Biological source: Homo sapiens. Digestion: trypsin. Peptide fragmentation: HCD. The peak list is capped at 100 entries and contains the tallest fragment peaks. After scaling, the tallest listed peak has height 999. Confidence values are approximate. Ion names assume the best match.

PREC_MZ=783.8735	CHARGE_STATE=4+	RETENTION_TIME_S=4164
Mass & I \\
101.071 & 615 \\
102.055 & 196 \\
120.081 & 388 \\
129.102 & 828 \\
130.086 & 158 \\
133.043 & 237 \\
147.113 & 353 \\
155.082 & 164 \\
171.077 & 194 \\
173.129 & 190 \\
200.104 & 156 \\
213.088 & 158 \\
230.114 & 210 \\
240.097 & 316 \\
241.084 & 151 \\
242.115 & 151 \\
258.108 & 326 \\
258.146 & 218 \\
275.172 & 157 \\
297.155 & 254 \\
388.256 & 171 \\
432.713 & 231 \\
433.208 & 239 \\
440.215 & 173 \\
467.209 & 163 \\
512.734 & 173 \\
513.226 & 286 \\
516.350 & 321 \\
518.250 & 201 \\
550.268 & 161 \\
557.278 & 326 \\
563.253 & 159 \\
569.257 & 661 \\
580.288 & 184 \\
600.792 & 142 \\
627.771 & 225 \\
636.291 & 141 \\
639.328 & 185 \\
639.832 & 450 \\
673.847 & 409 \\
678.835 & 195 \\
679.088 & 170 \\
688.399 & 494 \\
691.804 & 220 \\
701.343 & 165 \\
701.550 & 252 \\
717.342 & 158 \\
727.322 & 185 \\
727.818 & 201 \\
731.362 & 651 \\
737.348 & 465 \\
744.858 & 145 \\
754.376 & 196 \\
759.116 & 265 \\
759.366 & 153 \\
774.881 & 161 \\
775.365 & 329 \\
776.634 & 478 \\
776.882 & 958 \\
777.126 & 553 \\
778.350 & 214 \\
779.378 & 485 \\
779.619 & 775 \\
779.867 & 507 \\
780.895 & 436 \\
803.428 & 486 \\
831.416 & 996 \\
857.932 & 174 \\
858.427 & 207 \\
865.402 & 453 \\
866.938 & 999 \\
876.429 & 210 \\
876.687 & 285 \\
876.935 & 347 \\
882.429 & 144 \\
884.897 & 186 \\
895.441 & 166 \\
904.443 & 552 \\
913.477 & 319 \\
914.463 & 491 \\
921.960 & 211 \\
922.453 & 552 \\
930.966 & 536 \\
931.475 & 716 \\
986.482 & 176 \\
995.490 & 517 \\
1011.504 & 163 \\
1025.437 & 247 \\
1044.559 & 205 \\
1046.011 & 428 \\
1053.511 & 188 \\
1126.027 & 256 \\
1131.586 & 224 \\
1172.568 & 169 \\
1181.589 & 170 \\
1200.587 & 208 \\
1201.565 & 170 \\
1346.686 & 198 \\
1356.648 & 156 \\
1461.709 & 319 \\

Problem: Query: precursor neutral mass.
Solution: The expression (m/z − 1.00728) × 4 evaluates to 3131.465 Da.

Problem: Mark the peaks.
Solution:
147.113: y1
275.172: y2
388.256: y3
516.350: y4
688.399: y6
803.428: y7
931.475: y8
1044.559: y9
1131.586: y10
1346.686: y12
673.847: y12(2+)
1461.709: y13
731.362: y13(2+)
780.895: y14(2+)
831.416: y15(2+)
866.938: y16(2+)
930.966: y17(2+)
995.490: y18(2+)
1046.011: y19(2+)
1126.027: y20(2+)
258.108: b2
754.376: b7
882.429: b8
129.102: y1-18
130.086: y1-17
258.146: y2-17
913.477: y8-18
914.463: y8-17
857.932: y16-18(2+)
858.427: y16-17(2+)
921.960: y17-18(2+)
922.453: y17-17(2+)
986.482: y18-18(2+)
240.097: b2-18
241.084: b2-17
440.215: b4-17
569.257: b5-17
737.348: b7-17
865.402: b8-17
432.713: b8-18(2+)
433.208: b8-17(2+)
1025.437: b9-17
512.734: b9-18(2+)
513.226: b9-17(2+)
563.253: b10-18(2+)
627.771: b11-18(2+)
691.804: b12-18(2+)
727.322: b13-18(2+)
727.818: b13-17(2+)
884.897: b16-18(2+)
101.071: a1
230.114: a2
779.378: precursor-18(4+)
779.619: precursor-17(4+)
200.104: AQ internal
297.155: PAQ internal
102.055: imm. E
133.043: imm. C(cam)
779.867: precursor-17(4+) iso1

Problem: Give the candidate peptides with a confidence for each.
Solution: QEAKEPAQC[+57.0215]TEQATVDTNSLQN[+0.9840]GDKLQK (99%)

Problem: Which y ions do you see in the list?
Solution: y1, y2, y3, y4, y6, y7, y8, y9, y10, y12, y13, y14, y15, y16, y17, y18, y19 and y20.

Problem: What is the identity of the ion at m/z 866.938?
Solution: At m/z 866.938: y16(2+), corresponding to the last 16 residues (ATVDTNSLQNGDKLQK), charge 2+.

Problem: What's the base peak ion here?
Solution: You are looking at y16(2+) at m/z 866.938, which corresponds to the last 16 residues (ATVDTNSLQNGDKLQK), charge 2+.

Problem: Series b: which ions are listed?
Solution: b2, b7 and b8.